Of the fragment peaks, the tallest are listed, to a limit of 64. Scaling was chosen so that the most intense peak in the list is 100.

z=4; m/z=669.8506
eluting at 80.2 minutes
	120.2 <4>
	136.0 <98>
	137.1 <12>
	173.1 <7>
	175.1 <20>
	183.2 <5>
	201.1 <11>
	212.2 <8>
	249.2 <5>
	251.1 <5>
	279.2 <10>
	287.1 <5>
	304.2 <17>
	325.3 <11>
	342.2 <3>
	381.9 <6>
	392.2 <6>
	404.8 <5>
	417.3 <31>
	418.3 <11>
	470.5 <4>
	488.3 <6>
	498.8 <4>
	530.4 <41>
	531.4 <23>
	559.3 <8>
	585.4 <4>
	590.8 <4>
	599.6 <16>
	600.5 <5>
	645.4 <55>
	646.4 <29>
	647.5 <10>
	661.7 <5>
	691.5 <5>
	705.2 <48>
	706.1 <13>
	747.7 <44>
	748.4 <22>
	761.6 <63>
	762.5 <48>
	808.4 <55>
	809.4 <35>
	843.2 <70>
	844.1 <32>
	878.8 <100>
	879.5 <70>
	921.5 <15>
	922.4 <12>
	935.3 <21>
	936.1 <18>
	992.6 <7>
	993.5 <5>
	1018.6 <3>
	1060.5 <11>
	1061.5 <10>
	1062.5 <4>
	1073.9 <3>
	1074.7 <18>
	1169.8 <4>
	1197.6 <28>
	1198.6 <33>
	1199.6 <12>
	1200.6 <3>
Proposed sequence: AEIQRFESVHPNIYAIYDLIER, 0.99
Calculated monoisotopic mass: 2675.3708 Da
Precursor neutral mass: 2675.373 Da
Fragment ions: imm. F 120.2, imm. Y 136.0, a2 173.1, y1 175.1, b2-H2O 183.2, b2 201.1, y2-NH3 287.1, y2 304.2, y6^2 404.8, y3 417.3, y3 M+1 418.3, y4 530.4, b10^2 599.6, y5 645.4, y5 M+1 646.4, b12^2 705.2, b13^2 761.6, y6 808.4, y6 M+1 809.4, b14^2 843.2, b15^2 878.8, y7 921.5, b16^2 935.3, y8 992.6, y8 M+1 993.5, b9 1060.5, b10 1197.6

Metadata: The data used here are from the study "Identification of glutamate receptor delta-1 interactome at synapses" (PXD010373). organism=Mus musculus. Sample conditions: strain: Swiss; material: brain synaptic membrane fraction; time: postnatal day 15; extract: immunoprecipitation, on-bead tryptic digest. The digest was prepared with trypsin. Setup: Orbitrap Fusion Lumos, HCD. Low-resolution MS/MS; allow 0.5 m/z on fragment masses.